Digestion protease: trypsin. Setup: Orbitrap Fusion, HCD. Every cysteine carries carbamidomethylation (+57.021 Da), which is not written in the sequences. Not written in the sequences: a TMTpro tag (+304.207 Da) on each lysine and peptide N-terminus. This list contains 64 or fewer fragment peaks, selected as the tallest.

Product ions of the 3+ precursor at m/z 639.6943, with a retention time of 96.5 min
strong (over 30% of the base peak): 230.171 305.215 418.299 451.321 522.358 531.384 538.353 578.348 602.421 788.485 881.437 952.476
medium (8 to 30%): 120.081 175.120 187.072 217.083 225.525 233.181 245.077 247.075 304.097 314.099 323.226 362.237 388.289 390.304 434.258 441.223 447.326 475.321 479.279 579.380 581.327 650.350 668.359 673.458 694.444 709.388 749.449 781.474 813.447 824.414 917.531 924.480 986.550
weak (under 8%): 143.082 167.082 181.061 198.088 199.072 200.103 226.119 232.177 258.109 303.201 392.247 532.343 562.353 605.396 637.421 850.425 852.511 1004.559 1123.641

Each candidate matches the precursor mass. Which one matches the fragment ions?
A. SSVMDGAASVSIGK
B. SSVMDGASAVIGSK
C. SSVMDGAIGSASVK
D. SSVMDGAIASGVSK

Pick D, SSVMDGAIASGVSK. Counting the matched b and y ions gives 8 for A, 9 for B, 10 for C and 13 for D.

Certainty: 0.99
Annotated peaks: 451.321 [y1]; 952.476 [b7]; 538.353 [y2]; 578.348 [b3]; 881.437 [b6]; 305.215 [cleaved tag]; 824.414 [b5]; 924.480 [a7]; 781.474 [y5]; 479.279 [b2]; 694.444 [y4]; 304.097 [MDG internal]; 709.388 [b4]; 637.421 [y3]; 392.247 [b1]; 852.511 [y6]